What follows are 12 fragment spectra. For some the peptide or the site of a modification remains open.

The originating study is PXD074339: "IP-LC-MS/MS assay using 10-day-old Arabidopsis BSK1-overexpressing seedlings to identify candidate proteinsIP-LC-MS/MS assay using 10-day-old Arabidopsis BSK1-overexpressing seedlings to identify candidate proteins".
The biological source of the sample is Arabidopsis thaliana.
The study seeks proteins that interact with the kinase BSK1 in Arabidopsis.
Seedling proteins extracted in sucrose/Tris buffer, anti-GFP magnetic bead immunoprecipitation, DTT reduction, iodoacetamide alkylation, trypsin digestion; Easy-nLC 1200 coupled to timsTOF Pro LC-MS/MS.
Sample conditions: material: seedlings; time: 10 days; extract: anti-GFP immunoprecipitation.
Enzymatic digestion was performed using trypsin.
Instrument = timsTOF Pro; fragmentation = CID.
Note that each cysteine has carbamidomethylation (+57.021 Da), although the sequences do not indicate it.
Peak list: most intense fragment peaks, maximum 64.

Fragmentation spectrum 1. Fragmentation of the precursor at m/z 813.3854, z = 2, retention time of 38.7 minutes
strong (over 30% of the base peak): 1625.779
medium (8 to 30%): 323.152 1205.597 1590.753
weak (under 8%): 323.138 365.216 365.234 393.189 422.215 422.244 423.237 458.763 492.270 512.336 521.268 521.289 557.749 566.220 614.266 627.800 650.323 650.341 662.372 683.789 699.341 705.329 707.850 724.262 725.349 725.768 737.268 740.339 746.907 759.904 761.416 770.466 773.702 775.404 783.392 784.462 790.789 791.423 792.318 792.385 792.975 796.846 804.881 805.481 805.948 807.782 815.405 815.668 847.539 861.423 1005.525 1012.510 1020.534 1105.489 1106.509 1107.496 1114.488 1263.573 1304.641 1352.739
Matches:
1) GHQVVEDGYEFFAK (90%)
Explained peaks: 323.15 [b3], 365.22 [y3], 422.22 [b4], 521.29 [b5], 557.75 [b10^2+], 650.32 [b6], 740.34 [b13^2+], 804.88 [prec-17^2+], 861.42 [y7], 1105.49 [y9], 1114.49 [b10], 1625.78 [prec]

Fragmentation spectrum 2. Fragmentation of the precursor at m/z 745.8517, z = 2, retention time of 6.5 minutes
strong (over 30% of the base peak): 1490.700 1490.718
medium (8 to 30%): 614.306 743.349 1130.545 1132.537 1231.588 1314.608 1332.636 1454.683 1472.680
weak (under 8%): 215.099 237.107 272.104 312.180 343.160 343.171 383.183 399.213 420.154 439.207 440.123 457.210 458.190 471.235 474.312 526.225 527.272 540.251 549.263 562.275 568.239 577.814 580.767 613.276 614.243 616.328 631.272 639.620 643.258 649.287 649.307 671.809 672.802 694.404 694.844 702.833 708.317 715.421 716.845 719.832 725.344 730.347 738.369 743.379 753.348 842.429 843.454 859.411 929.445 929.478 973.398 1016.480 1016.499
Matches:
1) SATTNSSVESQSHR (99%)
Explained peaks: 312.18 [y2], 343.16 [b4-18], 399.21 [y3], 457.21 [b5-18], 458.19 [b5-17], 527.27 [y4], 614.31 [y5], 631.27 [b7-18], 649.29 [b7], 725.34 [y6-18], 730.35 [b8-18], 743.35 [y6], 842.43 [y7], 929.45 [y8], 1016.48 [y9], 1130.55 [y10], 1231.59 [y11], 1314.61 [y12-18], 1332.64 [y12], 1490.70 [prec]

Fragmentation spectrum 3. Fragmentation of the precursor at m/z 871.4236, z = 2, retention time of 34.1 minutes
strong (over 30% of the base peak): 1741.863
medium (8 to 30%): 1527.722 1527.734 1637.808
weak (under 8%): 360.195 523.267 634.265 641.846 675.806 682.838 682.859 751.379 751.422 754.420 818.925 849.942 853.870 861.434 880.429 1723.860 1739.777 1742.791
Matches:
1) TIYGPDSKELDSFNR (90%)
Explained peaks: 360.20 [b3-18], 523.27 [y4], 682.84 [y12^2+], 751.38 [y6], 880.43 [y7], 1527.72 [y13], 1741.86 [prec]

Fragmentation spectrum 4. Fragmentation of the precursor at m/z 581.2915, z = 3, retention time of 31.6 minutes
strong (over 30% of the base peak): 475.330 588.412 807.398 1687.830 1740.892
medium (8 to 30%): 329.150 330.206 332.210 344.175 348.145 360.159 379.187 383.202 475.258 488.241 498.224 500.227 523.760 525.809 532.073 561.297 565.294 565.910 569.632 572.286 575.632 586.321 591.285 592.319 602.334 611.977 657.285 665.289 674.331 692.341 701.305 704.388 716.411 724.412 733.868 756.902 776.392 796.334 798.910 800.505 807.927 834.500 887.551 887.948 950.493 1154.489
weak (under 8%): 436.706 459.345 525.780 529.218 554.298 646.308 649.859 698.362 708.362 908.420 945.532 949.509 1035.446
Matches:
1) KEADFTTDDMILSKK (90%)
Explained peaks: 475.26 [y8^2+], 475.33 [y4], 525.78 [y9^2+], 575.63 [prec-17^3+], 588.41 [y5], 591.29 [b5], 674.33 [b6-18], 692.34 [b6], 698.36 [y12-18^2+], 733.87 [y13-18^2+], 807.40 [y14^2+], 908.42 [b8], 949.51 [y8], 1154.49 [b10]

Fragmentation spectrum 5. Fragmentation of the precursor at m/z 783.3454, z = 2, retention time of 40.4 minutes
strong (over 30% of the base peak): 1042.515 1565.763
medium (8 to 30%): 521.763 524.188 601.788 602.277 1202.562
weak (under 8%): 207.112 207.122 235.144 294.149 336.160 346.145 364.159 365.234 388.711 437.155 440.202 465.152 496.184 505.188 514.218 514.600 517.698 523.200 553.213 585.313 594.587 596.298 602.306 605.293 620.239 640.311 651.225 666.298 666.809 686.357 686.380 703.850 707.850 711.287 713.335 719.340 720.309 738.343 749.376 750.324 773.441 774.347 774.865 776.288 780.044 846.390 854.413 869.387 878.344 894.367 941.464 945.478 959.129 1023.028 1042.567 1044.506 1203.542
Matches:
1) SFECPVCTQYFK (90%)
Explained peaks: 207.11 [a2], 336.16 [a3], 346.15 [b3-18], 364.16 [b3], 437.16 [int(FEC)], 521.76 [y8^2+], 524.19 [b4], 553.21 [int(CTQY)], 585.31 [y4], 666.30 [y10^2+], 686.36 [y5], 720.31 [b6], 774.35 [prec-18^2+], 846.39 [y6], 1042.52 [y8], 1202.56 [y9]

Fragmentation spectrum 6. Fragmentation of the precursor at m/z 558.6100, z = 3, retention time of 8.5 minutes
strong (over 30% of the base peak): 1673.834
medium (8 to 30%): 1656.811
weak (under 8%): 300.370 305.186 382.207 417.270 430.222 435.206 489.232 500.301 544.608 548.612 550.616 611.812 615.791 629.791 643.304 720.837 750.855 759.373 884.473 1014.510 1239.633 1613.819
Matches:
1) RYDAHSGGEREIQR (90%)
Explained peaks: 435.21 [b3], 611.81 [y11-17^2+], 629.79 [b11^2+], 643.30 [b5], 750.86 [y13-17^2+], 759.37 [y13^2+], 1014.51 [y9-17], 1239.63 [y11], 1673.83 [prec]

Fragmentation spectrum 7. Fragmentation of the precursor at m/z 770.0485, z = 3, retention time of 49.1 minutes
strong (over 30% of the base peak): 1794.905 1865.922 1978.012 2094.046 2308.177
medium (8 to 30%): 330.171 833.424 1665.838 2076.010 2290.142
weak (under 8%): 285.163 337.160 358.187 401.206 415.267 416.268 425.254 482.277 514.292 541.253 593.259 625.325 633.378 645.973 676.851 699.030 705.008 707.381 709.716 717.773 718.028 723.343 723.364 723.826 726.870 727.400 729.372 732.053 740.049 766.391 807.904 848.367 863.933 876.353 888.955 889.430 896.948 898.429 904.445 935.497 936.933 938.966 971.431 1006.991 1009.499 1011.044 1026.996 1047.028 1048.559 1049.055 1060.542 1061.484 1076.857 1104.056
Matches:
1) TLDIAENVTEYVDEAKRGER (90%)
Explained peaks: 330.17 [b3], 514.29 [b5], 625.33 [b6-18], 726.87 [y12^2+], 833.42 [y14^2+], 888.96 [y15-18^2+], 889.43 [y15-17^2+], 1104.06 [y19^2+], 1665.84 [y14], 1794.91 [y15], 1865.92 [y16], 2076.01 [y18-18], 2094.05 [y18], 2308.18 [prec]

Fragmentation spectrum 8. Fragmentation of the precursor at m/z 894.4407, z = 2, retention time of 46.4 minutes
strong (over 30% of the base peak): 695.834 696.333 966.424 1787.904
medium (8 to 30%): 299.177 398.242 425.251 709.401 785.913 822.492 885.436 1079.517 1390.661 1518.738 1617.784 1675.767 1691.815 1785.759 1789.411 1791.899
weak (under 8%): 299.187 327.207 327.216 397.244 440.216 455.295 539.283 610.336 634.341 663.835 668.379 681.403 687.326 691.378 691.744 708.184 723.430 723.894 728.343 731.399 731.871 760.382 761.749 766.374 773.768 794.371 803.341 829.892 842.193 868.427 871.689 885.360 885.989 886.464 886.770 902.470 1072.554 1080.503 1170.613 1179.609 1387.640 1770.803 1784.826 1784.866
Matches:
1) VAVGAPDVLGDCPFSQR (90%)
Explained peaks: 299.18 [int(AVGA)], 327.21 [b4], 398.24 [b5], 634.34 [y5], 681.40 [a8], 687.33 [y12-17^2+], 695.83 [y12^2+], 696.33 [y12^2+ isotope], 709.40 [b8], 794.37 [y6], 966.42 [y8], 1079.52 [y9], 1390.66 [y12], 1617.78 [y15], 1787.90 [prec]

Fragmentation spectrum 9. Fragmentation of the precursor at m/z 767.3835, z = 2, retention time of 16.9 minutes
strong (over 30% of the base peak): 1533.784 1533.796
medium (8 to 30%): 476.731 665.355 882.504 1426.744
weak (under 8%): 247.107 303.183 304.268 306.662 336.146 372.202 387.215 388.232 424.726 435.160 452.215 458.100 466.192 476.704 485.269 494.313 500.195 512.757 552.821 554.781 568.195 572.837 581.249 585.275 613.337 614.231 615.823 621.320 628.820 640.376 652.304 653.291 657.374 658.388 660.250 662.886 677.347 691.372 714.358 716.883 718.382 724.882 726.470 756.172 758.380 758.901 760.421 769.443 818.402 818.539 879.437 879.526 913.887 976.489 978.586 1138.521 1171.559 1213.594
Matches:
1) FGVSSSSPQPQKER (60%)
Explained peaks: 485.27 [y8^2+], 652.30 [b7], 657.37 [y5], 758.38 [prec-18^2+], 1213.59 [b12-17]

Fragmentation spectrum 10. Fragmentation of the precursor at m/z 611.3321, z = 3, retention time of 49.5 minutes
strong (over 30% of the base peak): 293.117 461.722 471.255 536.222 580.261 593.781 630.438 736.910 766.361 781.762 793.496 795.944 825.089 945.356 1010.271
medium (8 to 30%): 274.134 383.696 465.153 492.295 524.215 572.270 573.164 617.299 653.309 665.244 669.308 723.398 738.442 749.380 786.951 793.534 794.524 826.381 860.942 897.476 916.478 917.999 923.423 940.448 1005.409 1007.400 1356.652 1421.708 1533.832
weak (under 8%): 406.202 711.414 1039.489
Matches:
1) EGTHEVISSVYELLKK (60%)
Explained peaks: 383.70 [b7^2+], 461.72 [b9-18^2+], 536.22 [b5-18], 630.44 [y5], 653.31 [b6], 766.36 [b7], 793.50 [y6], 940.45 [b9], 1039.49 [b10]

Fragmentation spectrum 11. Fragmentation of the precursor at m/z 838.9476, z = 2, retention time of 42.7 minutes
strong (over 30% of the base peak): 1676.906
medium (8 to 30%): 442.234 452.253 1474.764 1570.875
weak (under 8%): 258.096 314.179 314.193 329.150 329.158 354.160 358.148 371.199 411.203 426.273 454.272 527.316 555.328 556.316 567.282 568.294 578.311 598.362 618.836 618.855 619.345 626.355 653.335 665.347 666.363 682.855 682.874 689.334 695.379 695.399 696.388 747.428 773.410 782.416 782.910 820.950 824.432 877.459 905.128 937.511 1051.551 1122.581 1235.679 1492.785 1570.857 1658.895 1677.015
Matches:
1) IAQEIANLEKDTGFK (99%)
Explained peaks: 329.15 [int(AQE)], 371.20 [int(QEI)], 442.23 [b4], 452.25 [y4], 555.33 [b5], 567.28 [y5], 598.36 [a6], 626.36 [b6], 682.86 [y12^2+], 695.38 [y6], 773.41 [y14-18^2+], 782.42 [y14^2+], 824.43 [y7], 937.51 [y8], 1051.55 [y9], 1122.58 [y10], 1235.68 [y11], 1474.76 [y13-18], 1492.79 [y13], 1676.91 [prec]

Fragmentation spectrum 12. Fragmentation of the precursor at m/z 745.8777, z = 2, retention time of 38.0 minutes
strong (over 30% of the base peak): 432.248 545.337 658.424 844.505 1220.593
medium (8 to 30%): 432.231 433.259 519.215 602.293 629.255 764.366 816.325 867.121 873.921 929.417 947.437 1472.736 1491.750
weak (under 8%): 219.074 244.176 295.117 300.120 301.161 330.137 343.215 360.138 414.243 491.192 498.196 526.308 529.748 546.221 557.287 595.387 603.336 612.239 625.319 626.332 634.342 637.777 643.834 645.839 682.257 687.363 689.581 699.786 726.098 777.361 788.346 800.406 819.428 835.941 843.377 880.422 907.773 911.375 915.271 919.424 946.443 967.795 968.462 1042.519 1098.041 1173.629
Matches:
1) TSESNQWLLPSTK (90%)
Explained peaks: 300.12 [b3-18], 414.24 [y7-17^2+], 432.25 [y4], 519.22 [b5], 545.34 [y5], 629.26 [b6-18], 658.42 [y6], 816.33 [b7-17], 844.51 [y7], 929.42 [b8-17], 946.44 [b8], 1173.63 [y10]